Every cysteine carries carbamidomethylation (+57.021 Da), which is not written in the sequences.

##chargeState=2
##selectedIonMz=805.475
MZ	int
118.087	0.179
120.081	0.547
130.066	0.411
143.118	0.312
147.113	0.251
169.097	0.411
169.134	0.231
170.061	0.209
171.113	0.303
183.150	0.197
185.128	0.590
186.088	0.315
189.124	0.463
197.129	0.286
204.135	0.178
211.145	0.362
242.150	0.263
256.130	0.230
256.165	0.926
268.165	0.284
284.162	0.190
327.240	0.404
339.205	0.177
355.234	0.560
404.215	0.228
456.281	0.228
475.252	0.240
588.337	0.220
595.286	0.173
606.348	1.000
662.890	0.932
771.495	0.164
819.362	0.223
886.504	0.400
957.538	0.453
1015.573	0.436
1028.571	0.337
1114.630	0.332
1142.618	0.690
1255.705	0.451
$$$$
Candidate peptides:
1. IAAVINAAAQVIAAEGK (90%)
Formula: C71H124N20O22
Calculated mass: 1608.9199 Da
Matched intensity: 42%
Backbone bonds with an ion: 12 of 16
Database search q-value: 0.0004
Residues the ladder does not order: I1-A2, A9-V11, A14-E15
Fragment assignments: 256.17 b3; 1142.62 y12; 185.13 b2; 355.23 b4; 957.54 y10; 1255.71 y13; 327.24 a4; 886.50 y9; 1028.57 y11; 242.15 internal AAV; 147.11 y1; 475.25 y5; 404.22 y4; 588.34 y6; 204.14 y2

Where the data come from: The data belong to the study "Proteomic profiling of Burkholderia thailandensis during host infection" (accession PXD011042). The study covers Homo sapiens and Burkholderia thailandensis. The digest was prepared with trypsin. The measurements were made on Q Exactive.